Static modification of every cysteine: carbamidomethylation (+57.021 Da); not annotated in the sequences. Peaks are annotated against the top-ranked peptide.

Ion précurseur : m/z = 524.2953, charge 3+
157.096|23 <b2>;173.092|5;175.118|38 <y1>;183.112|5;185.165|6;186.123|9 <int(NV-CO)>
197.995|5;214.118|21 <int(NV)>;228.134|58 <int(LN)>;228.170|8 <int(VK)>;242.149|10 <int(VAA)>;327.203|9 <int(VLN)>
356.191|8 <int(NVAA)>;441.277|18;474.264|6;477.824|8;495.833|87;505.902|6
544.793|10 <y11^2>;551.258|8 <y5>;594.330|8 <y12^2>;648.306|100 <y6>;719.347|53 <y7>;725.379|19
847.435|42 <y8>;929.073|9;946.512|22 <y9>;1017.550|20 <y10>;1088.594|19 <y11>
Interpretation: GVLNVAAVKAPGFGDR
Assignment confidence: confident, 99%
Modified residues: none | Formula: C70H115N21O20 | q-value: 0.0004 | Neutral mass: 1569.864 Da | Residues the ladder does not order: G1-V2, L3-N4, G12-D15

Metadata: Hand-picked colonies rinsed in filtered seawater, collected on 0.2 µm filters and flash frozen; SDS protein extraction, tube-gel trypsin digestion; 4 h C18 nanoLC gradient on a Q Exactive HF, MS1 m/z 380-1280, data-dependent acquisition. Conditions of this sample: organism: Trichodesmium; material: colonies of mixed morphology; setting: open ocean surface, subtropical Atlantic; extract: SDS protein extract, tryptic digest. The protein sample was treated with trypsin for digestion. Instrument = Q Exactive HF.